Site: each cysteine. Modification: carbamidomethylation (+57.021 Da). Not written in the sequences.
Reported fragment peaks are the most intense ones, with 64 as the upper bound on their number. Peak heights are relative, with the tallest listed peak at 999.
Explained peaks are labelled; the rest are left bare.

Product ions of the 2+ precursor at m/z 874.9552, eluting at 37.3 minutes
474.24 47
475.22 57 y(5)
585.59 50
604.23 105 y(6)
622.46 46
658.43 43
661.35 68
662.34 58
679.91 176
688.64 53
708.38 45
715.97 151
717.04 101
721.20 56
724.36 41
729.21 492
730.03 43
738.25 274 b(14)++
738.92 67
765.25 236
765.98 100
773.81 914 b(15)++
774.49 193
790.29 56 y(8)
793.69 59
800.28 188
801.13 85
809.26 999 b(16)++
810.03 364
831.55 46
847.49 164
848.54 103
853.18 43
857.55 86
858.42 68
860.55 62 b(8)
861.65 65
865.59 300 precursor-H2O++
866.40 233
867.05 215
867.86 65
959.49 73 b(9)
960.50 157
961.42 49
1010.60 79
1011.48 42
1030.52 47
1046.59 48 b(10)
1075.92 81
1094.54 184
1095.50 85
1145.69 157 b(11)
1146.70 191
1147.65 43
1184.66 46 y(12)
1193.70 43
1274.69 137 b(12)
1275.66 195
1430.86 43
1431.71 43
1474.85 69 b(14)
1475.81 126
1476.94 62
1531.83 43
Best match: LHNSITGHVSVETVAAN (confidence 0.99)
PTMs: none | Calculated mass: 1747.8853 Da | Precursor mass error: +6.0 ppm | Share of listed intensity explained: 38% | Backbone bonds with an ion: 9 of 16 | Measured neutral mass: 1747.896 Da | Residues whose order the peaks leave open: L1-I5, T6-H8, T13-V14

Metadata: Sample from Cutibacterium granulosum DSM 20700. Digest: trypsin. MS/MS on Orbitrap Fusion Lumos, fragmentation by CID. Expect fragment mass errors of up to 0.5 m/z.